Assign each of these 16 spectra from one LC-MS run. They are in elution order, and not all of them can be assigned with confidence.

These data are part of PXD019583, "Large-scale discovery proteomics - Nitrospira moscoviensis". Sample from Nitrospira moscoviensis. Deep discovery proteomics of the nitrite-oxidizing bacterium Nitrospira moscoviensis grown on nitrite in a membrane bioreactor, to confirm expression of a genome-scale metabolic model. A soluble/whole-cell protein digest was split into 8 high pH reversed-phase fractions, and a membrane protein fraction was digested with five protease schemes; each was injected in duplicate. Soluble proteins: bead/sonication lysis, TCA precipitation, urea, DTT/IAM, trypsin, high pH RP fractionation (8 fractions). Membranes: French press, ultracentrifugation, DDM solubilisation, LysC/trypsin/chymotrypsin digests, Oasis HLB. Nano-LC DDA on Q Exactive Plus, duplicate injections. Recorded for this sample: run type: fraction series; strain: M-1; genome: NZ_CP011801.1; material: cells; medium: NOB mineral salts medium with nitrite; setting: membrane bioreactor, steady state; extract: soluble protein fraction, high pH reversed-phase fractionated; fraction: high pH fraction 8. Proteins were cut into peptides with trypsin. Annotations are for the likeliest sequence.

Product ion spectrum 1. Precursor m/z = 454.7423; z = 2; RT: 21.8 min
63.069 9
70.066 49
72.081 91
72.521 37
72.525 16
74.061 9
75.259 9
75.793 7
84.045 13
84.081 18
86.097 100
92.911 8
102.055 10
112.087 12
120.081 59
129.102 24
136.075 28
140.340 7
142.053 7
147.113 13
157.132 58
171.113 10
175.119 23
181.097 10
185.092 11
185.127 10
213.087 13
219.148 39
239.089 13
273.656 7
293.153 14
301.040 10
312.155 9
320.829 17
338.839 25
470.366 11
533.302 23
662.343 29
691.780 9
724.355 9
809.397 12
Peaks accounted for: none
Proposed sequence: no peptide assigned

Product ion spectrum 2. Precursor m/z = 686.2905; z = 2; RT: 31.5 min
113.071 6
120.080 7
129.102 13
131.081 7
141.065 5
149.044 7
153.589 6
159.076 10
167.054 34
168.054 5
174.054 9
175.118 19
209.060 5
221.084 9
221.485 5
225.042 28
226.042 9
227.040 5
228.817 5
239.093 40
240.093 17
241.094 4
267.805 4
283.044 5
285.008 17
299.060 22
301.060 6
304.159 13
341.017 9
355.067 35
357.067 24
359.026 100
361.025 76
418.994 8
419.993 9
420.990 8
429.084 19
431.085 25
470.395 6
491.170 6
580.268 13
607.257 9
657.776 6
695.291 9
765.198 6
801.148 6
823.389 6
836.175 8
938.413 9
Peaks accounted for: none
Proposed sequence: unknown

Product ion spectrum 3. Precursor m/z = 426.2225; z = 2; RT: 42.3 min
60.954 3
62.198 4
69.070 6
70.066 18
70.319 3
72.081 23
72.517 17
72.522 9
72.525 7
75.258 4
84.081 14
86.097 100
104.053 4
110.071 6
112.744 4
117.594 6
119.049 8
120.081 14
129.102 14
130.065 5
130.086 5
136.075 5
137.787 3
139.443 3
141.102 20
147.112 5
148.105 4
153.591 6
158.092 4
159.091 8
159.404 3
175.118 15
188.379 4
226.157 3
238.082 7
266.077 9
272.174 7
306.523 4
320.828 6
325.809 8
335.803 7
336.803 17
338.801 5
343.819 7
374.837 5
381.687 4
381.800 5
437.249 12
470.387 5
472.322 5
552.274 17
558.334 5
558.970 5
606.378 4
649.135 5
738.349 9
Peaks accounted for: none
Proposed sequence: no peptide assigned

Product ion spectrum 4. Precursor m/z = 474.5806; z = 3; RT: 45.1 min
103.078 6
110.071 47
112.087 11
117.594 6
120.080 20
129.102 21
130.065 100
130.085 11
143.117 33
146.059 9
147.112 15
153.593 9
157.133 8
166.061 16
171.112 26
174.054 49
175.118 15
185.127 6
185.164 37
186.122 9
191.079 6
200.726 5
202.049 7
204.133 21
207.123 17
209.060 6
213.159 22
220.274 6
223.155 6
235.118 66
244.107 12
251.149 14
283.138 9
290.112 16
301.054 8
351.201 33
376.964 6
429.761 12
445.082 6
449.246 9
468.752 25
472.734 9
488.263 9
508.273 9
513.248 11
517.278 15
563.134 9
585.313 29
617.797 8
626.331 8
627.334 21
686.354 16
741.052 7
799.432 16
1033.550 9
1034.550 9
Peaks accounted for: none
Proposed sequence: unassigned

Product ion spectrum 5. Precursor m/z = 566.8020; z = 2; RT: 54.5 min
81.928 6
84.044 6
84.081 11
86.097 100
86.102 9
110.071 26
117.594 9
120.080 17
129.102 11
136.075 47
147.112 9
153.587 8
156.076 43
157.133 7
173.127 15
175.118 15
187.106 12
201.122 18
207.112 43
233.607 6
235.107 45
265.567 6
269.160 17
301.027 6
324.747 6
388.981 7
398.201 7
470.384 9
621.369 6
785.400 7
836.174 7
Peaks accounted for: y1 = 156.076, y2 = 269.160, y8 = 785.400, b2 = 235.107, a2 = 207.112, internal IS-CO = 173.127, internal IS = 201.122, immonium L/I = 86.097, immonium H = 110.071, immonium Y = 136.075
Proposed sequence: YAISAGLTSIH
Estimated confidence: 55%
Other possibilities: none found

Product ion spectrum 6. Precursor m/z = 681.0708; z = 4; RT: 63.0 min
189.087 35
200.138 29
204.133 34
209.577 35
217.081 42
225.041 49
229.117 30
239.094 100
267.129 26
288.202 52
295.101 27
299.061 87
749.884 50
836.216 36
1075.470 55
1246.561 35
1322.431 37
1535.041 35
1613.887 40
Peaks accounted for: none
Proposed sequence: not identified

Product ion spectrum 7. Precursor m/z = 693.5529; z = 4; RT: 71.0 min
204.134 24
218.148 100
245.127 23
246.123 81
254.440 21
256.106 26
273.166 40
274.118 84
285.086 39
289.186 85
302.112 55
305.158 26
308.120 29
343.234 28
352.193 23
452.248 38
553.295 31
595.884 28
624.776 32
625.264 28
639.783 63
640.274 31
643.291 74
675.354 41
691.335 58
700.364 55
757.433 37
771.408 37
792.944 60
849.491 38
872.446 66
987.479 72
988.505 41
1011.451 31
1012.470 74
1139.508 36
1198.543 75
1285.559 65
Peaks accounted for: none
Proposed sequence: no peptide assigned

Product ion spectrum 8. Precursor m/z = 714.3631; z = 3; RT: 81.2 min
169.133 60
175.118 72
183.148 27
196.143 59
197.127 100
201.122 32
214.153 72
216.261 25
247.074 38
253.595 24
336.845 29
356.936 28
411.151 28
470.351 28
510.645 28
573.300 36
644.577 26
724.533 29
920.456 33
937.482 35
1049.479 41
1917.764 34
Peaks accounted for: none
Proposed sequence: no reliable match

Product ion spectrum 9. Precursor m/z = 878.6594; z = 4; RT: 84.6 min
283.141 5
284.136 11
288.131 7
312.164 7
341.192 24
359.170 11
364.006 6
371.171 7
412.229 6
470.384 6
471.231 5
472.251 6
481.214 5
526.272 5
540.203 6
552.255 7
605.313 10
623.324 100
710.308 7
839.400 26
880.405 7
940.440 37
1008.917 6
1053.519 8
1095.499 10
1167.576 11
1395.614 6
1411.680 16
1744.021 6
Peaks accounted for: none
Proposed sequence: no peptide assigned

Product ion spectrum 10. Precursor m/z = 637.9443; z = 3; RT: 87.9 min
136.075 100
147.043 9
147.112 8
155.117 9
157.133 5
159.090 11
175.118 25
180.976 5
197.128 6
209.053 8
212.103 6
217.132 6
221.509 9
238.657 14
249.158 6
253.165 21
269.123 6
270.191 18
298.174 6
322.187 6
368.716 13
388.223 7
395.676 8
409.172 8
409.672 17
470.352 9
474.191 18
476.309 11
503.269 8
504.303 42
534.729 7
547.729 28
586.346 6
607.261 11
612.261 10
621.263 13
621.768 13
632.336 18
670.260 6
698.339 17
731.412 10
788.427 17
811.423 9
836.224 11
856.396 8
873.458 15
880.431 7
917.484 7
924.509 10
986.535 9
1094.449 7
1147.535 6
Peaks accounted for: none
Proposed sequence: no confident match

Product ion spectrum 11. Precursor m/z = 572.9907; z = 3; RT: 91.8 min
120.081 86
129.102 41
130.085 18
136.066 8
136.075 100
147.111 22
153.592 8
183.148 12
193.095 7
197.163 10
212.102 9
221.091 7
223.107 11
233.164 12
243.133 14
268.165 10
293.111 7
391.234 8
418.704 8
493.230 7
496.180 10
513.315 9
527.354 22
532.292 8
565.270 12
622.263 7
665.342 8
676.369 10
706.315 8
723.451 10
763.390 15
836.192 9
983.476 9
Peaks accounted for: none
Proposed sequence: no confident match

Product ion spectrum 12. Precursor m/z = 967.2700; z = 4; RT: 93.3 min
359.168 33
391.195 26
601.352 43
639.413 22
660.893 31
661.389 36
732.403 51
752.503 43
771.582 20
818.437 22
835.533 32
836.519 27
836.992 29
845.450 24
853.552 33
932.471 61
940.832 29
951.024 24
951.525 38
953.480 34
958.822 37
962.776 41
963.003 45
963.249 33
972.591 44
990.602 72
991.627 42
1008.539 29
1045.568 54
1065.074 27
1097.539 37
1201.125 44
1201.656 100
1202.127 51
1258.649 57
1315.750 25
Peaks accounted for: none
Proposed sequence: unidentified

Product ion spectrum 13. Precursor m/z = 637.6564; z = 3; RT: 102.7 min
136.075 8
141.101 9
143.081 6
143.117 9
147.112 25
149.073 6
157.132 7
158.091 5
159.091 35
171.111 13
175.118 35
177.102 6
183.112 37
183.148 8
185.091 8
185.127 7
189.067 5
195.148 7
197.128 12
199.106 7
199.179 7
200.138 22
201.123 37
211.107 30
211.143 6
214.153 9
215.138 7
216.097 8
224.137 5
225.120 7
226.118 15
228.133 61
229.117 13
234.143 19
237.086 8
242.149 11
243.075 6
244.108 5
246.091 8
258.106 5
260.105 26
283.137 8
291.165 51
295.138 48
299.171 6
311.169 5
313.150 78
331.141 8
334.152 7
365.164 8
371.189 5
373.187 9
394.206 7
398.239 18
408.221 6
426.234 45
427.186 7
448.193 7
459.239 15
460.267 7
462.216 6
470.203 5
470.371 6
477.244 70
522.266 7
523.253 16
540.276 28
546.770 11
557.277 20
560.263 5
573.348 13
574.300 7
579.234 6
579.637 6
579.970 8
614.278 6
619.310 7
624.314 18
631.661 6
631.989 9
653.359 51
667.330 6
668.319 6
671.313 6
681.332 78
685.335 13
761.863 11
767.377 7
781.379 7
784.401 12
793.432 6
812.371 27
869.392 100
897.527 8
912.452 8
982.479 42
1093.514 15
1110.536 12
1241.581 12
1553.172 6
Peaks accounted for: none
Proposed sequence: unassigned

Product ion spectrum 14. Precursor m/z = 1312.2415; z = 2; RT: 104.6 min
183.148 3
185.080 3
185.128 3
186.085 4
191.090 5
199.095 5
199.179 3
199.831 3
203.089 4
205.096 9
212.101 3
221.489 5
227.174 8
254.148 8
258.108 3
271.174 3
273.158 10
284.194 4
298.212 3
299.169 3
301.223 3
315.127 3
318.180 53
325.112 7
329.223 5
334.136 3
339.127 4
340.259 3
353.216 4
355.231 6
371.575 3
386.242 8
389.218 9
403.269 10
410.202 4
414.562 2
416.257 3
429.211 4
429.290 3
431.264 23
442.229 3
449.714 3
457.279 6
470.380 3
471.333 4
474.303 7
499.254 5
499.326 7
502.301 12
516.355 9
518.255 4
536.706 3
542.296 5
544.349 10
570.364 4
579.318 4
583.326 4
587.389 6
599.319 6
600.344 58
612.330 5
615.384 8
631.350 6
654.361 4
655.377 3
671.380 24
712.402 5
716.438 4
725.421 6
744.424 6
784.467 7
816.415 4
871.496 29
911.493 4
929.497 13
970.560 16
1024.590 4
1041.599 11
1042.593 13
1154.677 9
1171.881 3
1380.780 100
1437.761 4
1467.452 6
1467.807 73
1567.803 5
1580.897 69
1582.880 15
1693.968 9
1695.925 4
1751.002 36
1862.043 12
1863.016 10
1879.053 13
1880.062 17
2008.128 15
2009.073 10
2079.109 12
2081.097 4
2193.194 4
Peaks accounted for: none
Proposed sequence: unassigned

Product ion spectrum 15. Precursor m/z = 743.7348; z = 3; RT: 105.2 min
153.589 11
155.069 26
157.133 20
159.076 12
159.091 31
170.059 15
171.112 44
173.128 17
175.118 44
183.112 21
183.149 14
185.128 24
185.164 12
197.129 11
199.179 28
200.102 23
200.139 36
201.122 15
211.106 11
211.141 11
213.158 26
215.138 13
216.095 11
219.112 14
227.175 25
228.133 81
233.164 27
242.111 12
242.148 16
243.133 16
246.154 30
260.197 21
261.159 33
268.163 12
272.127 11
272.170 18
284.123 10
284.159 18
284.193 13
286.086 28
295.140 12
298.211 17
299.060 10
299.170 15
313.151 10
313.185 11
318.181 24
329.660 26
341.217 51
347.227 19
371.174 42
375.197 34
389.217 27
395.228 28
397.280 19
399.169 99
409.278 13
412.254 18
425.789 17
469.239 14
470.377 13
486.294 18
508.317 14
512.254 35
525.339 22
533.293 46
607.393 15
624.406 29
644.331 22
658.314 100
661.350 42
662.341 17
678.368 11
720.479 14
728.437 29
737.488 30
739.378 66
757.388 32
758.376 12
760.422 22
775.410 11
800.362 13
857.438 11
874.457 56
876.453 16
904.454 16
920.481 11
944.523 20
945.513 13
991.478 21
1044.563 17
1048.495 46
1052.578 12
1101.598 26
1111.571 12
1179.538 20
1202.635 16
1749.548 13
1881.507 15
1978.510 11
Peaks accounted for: y3 = 347.227, y5 = 533.293, y6 = 661.350, y7 = 760.422, y8 = 874.457, y10 = 1044.563, y11 = 1101.598, y12 = 1202.635, y6-NH3 = 644.331, y8-NH3 = 857.438, b7-NH3 = 739.378, b11-NH3 = 1111.571
Proposed sequence: C[+57.0215]AALLNLLGTTGGINVQGETVK
Estimated confidence: 90%
Other possibilities: none found
Precursor error: -0.4 ppm | Protein: Fructose-1,6-bisphosphatase class 1 (fbp, A0A0K2GFZ5)
Looks chimeric with: QVALIVLLAQMGSFVPADEAR, charge 3, m/z 743.41; its peaks: y1 = 175.118, b2 = 228.133, y2 = 246.154, b3 = 299.170, y3 = 375.197, b4 = 412.254, b5 = 525.339, b6 = 624.406, y6 = 658.314, b7 = 737.488, y8 = 904.454, y9 = 991.478, y11 = 1179.538

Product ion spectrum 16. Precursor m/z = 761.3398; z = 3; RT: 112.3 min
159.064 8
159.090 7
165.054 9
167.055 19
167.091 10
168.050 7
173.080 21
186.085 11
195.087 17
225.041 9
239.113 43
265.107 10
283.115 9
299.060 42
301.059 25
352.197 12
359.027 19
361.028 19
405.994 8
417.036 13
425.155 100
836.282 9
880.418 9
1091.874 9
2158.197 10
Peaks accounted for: none
Proposed sequence: unidentified